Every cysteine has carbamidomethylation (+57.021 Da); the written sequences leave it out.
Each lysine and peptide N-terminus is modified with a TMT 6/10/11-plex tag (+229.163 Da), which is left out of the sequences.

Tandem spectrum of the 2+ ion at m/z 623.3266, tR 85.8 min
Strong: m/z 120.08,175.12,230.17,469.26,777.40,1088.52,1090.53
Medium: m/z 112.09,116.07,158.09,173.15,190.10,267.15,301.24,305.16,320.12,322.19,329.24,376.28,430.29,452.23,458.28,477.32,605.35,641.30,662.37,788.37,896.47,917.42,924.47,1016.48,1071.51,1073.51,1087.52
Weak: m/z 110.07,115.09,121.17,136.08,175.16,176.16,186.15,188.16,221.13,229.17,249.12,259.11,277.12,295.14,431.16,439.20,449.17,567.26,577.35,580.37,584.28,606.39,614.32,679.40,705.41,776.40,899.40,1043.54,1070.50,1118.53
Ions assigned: y1 (175.12), y2 (322.19), y3 (469.26), y4 (584.28), y5 (641.30), y6 (788.37), y7 (917.42), b1 (329.24), b2 (458.28), b3 (605.35), b4 (662.37), b5 (777.40), b6 (924.47), y1-NH3 (158.09), y2-NH3 (305.16), y3-NH3 (452.23), y4-NH3 (567.26), y7-H2O (899.40), a1 (301.24), a2 (430.29), a3 (577.35), a6 (896.47), prec-H2O++ (614.32), internal EF-CO (249.12), internal EF-H2O (259.11), internal FF-CO (267.15), internal EF (277.12), internal FF (295.14), internal FGD (320.12), internal EFGD (449.17), imm(R-NH3) (112.09), imm(F) (120.08), intact tag (230.17)
Potential peptides:
1. VEFGDFFR (99%)
Mods: only the fixed ones | Calculated mass: 1244.6393 Da | Mass error: -0.5 ppm | Explained intensity: 71% | Bonds covered: 7 of 7 | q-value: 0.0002 | Neutral mass: 1244.639 Da | Order taken from the database: none

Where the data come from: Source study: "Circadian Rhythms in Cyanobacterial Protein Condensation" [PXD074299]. Organism of origin: Synechococcus elongatus PCC 7942 = FACHB-805. Recorded for this sample: strain: PCC 7942; time: dawn; extract: soluble supernatant fraction. Proteins were digested with trypsin. Acquisition: HCD on Orbitrap Fusion Lumos.